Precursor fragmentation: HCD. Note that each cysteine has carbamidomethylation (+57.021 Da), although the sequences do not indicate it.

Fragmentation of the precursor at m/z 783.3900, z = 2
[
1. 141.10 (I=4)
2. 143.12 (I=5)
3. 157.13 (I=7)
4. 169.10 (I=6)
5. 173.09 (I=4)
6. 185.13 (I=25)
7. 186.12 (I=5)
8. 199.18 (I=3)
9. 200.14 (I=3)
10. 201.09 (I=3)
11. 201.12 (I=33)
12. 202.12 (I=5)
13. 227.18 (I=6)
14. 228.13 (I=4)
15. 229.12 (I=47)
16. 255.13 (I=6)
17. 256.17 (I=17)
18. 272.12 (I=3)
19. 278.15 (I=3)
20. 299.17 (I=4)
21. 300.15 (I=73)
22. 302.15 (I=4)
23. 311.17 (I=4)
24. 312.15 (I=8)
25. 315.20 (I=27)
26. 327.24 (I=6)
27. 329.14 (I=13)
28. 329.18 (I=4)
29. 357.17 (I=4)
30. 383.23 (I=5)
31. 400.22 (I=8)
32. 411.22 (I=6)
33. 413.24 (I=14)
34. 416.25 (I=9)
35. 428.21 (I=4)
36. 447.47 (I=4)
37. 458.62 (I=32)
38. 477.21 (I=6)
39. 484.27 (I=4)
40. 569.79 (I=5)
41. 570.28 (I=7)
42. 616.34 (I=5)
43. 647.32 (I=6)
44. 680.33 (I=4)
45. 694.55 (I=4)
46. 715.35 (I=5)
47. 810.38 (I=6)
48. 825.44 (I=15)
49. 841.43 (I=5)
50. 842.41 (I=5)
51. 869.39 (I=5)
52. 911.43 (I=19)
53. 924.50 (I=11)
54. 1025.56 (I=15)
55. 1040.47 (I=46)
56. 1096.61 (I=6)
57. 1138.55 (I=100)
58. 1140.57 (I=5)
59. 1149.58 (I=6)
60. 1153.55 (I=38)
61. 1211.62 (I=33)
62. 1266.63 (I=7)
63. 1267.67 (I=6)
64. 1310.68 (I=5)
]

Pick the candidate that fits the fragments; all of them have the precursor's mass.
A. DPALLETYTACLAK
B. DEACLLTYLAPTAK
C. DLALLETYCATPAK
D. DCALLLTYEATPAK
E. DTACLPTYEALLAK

C

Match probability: 0.90
Fragment matches: int PA-28 at 141.10; int LA-28 at 157.13; int PA at 169.10; int AT at 173.09; int LA at 185.13; int LL-28 at 199.18; y2-18 at 200.14; a2 at 201.12; int LL at 227.18; b2 at 229.12; b3 at 300.15; y3 at 315.20; b4 at 413.24; y4 at 416.25; y6 at 647.32; y7 at 810.38; y8 at 911.43; y9 at 1040.47; y10 at 1153.55; y11 at 1266.63